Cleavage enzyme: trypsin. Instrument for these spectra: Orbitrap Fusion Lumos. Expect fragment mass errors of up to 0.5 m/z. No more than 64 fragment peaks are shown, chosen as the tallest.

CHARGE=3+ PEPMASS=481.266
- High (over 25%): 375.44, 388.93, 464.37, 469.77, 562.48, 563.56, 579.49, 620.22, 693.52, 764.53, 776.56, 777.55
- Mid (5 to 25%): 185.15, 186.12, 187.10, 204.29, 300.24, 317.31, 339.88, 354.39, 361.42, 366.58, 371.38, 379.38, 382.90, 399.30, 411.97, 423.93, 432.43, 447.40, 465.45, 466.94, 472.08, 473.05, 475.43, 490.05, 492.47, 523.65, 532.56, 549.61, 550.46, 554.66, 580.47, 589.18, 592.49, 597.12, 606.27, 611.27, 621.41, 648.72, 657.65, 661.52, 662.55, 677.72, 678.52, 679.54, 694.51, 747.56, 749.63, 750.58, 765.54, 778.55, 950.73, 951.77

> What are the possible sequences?
  HQLSKALAM(ox)ELGK | 95%

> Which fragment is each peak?
ion	m/z
y2	204.29
y3	317.31
y7^2+	388.93
y10^2+	532.56
y11^2+	589.18
b3	379.38
b10^2+	563.56
b11^2+	620.22
b12^2+	648.72
y3-NH3	300.24
parent-H2O^3+	475.43

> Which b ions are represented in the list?
b3, b10, b11 and b12.

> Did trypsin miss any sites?
The peptide has 1, after K5.

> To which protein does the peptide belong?
SDR family oxidoreductase (SELMODRAFT_106011, D8S0D2), residues 110 to 122 (shared; other genes: 1).

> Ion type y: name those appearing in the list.
y2, y3, y7, y10 and y11.